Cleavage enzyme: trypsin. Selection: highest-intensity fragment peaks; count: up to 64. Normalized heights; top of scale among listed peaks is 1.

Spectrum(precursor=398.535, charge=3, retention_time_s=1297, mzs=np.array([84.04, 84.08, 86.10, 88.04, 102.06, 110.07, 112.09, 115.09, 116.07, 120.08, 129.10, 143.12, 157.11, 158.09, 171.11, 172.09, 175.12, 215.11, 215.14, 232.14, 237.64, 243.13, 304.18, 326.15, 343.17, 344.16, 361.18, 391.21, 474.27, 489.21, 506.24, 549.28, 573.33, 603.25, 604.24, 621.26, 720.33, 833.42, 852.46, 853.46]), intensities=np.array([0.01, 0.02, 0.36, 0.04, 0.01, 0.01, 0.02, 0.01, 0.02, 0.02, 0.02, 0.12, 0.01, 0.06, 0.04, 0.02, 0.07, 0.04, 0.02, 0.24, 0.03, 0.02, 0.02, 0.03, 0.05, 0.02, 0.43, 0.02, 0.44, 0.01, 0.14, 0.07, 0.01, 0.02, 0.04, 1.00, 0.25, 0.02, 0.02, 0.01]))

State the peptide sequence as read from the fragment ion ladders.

The uncharged mass of the precursor at m/z 398.535 (3+) is 1192.583 Da.

The y ions, taken from the C-terminus, build up from water plus a proton (19.018):
y1 175.12: +156.10 = R
y2 232.14: +57.02 = G
y3 361.18: +129.04 = E
y4 474.27: +113.09 = L/I
y5 573.33: +99.06 = V
Step from the last y ion to MH+: 620.26 = a gap of unknown composition

In the b series, reading runs from the N-terminus and begins at a proton (1.007):
b2 304.18: +303.17 = a gap that may be F + R (this step gives no order)
b3 391.21: +87.03 = S
b4 506.24: +115.03 = D
b5 621.26: +115.02 = D
b6 720.33: +99.07 = V
b7 833.42: +113.09 = L/I
Subtract the last b ion from the whole peptide (MH+, less water): 342.16 = a gap of unknown composition

Together the steps give [303.17]SDDVLEGR, with each open stretch written as its mass. L is written for L/I.

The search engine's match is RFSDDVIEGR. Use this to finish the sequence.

303.17 = RF (calculated 303.170)
Total: 1192.584 Da calculated, 1192.583 Da from the precursor.

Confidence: 0.99
Identified fragments: 84.04 imm E-H2O, 86.10 imm L/I, 88.04 imm D, 102.06 imm E, 112.09 imm R-NH3, 120.08 imm F, 157.11 y1-H2O, 158.09 y1-NH3, 172.09 y3-H2O²⁺, 175.12 y1, 215.11 y2-NH3, 215.14 int(IE-CO), 232.14 y2, 237.64 y4²⁺, 243.13 int(IE), 304.18 b2, 343.17 y3-H2O, 344.16 y3-NH3, 361.18 y3, 391.21 b3, 474.27 y4, 489.21 b4-NH3, 506.24 b4, 573.33 y5, 603.25 b5-H2O, 604.24 b5-NH3, 621.26 b5, 720.33 b6, 833.42 b7